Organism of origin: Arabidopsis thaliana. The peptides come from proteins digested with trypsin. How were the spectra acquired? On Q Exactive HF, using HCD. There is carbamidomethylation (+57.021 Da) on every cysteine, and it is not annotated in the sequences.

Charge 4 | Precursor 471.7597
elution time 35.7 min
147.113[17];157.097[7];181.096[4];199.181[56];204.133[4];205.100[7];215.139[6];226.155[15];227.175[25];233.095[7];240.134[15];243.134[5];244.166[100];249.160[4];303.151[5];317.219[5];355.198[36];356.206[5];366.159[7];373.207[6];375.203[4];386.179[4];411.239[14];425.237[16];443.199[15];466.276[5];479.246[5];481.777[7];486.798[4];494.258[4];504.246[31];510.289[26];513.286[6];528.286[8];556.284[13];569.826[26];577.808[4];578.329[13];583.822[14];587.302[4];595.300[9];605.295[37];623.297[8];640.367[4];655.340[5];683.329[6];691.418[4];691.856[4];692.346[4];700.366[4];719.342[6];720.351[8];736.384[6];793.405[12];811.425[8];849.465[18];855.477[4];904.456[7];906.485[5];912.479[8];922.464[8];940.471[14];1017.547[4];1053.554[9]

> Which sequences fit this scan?
IIEKPMHIGFLTMEPK, 99%

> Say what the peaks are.
y(1)+	147.11
a(2)+	199.18
int TM-CO	205.10
int LT	215.14
y(2)-H2O+	226.16
b(2)+	227.18
int TM	233.10
int IE	243.13
y(2)+	244.17
y(5)++	303.15
y(3)-H2O+	355.20
int PMH	366.16
y(3)+	373.21
b(7)++	425.24
int PMHI	479.25
b(8)++	481.78
y(4)+	504.25
b(9)++	510.29
y(10)-H2O++	577.81
b(10)++	583.82
y(5)+	605.30
b(11)++	640.37
int PMHIGF	683.33
y(12)-H2O++	691.86
y(12)-NH3++	692.35
y(6)-H2O+	700.37
b(7)+	849.47
y(8)-H2O+	904.46
y(8)+	922.46
y(9)-H2O+	1017.55